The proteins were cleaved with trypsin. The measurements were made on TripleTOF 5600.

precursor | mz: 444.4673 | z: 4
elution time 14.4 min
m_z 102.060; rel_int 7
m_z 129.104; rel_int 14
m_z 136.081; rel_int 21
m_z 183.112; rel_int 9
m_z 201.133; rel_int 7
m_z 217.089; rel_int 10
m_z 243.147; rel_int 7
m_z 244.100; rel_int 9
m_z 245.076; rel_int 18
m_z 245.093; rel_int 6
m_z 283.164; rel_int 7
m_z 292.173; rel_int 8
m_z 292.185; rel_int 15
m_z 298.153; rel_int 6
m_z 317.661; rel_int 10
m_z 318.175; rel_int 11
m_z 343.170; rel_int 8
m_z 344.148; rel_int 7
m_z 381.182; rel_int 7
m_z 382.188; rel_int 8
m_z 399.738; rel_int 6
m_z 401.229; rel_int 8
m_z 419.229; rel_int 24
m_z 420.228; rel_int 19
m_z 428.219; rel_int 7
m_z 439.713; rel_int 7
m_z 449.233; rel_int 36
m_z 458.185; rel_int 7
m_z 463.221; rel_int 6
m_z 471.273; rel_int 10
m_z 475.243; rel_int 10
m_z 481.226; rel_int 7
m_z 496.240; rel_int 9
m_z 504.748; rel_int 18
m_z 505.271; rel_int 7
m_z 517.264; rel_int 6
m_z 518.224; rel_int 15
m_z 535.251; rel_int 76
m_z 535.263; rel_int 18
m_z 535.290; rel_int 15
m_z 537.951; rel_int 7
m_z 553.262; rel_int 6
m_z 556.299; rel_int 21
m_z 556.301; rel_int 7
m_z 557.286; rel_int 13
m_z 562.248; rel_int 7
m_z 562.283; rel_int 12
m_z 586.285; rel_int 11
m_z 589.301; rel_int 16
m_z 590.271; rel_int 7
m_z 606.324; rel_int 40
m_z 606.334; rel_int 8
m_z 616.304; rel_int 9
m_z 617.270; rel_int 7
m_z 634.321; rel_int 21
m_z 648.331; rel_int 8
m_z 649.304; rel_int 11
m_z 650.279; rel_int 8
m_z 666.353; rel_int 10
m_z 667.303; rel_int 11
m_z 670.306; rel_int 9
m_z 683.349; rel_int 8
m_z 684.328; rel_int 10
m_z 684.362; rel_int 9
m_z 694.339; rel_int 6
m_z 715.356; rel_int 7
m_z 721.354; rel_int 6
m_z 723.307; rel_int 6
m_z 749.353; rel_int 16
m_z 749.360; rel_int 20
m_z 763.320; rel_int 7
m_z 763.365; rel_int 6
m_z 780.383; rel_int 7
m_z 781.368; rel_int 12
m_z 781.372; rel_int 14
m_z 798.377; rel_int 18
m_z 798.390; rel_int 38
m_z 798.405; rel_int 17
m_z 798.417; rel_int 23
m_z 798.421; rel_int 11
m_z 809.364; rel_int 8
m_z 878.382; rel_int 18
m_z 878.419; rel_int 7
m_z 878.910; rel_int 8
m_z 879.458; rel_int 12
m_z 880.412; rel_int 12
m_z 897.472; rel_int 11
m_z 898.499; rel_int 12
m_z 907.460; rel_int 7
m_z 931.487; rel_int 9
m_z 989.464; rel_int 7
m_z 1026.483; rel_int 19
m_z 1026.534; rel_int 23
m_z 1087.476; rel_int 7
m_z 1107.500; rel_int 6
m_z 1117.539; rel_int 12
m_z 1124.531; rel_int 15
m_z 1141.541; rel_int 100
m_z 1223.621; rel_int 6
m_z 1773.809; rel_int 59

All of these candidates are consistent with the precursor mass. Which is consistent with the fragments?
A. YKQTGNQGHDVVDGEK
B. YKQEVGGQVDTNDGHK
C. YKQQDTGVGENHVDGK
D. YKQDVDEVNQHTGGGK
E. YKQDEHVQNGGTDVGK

The peptide is YKQDVDEVNQHTGGGK (D).

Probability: 99%
Annotation: [(1141.541, "y11"), (535.251, "b4"), (606.324, "a5"), (798.390, "y8"), (449.233, "y9++"), (419.229, "y5"), (634.321, "b5"), (556.299, "y6"), (136.081, "a1"), (420.228, "b3"), (1026.483, "y10"), (245.076, "int(DE)"), (504.748, "y10-H2O++"), (878.382, "b7"), (749.353, "b6"), (1124.531, "y11-NH3"), (518.224, "b4-NH3"), (129.104, "y1-H2O"), (879.458, "y9-H2O"), (880.412, "y9-NH3"), (781.368, "y8-NH3"), (667.303, "y7-NH3"), (897.472, "y9"), (318.175, "y4"), (666.353, "y7-H2O"), (684.328, "y7"), (317.661, "b5++"), (616.304, "b5-H2O"), (670.306, "b11-NH3++"), (292.173, "b2"), (401.229, "y5-H2O"), (243.147, "y3-H2O"), (381.182, "y11+++"), (562.248, "y11-H2O++"), (344.148, "int(VDE)"), (458.185, "int(QDVD)"), (481.226, "int(NQHT)"), (537.951, "y15+++"), (617.270, "b5-NH3"), (439.713, "b7++"), (780.383, "y8-H2O"), (517.264, "b4-H2O"), (721.354, "a6"), (1223.621, "y12-NH3")]